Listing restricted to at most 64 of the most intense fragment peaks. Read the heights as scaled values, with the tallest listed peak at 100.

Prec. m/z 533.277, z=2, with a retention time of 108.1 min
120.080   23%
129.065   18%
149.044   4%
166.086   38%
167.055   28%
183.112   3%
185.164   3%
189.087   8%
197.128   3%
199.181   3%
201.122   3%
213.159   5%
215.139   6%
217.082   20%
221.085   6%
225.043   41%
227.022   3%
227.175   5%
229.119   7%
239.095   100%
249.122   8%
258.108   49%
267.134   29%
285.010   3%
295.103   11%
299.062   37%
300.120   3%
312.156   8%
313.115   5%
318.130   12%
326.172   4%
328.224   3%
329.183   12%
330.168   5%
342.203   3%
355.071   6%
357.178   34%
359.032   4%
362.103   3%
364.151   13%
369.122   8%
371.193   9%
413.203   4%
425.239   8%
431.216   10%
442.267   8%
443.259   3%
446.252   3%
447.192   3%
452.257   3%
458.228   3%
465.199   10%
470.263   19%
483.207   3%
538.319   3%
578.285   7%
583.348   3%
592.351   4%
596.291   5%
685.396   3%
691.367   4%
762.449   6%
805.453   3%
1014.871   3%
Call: GAEVILTDTF (0.99)
Theoretical neutral mass: 1064.5390 Da
Bond coverage: 7 of 9
Peaks accounted for: 120.08 [imm F], 129.07 [b2], 166.09 [y1], 249.12 [y2-H2O], 258.11 [b3], 267.13 [y2], 300.12 [int. TDT-H2O], 312.16 [int. LTD-H2O], 318.13 [int. TDT], 328.22 [int. ILT], 329.18 [a4], 330.17 [int. LTD], 342.20 [int. EVI], 357.18 [b4], 364.15 [y3-H2O], 431.22 [int. LTDT], 442.27 [a5], 452.26 [b5-H2O], 465.20 [y4-H2O], 470.26 [b5], 483.21 [y4], 578.29 [y5-H2O], 583.35 [b6], 596.29 [y5], 691.37 [y6-H2O]

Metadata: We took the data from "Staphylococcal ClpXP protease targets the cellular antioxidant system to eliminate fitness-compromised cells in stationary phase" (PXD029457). The material is from Staphylococcus aureus. Proteolysis was carried out with trypsin. Instrument: Orbitrap Fusion Lumos.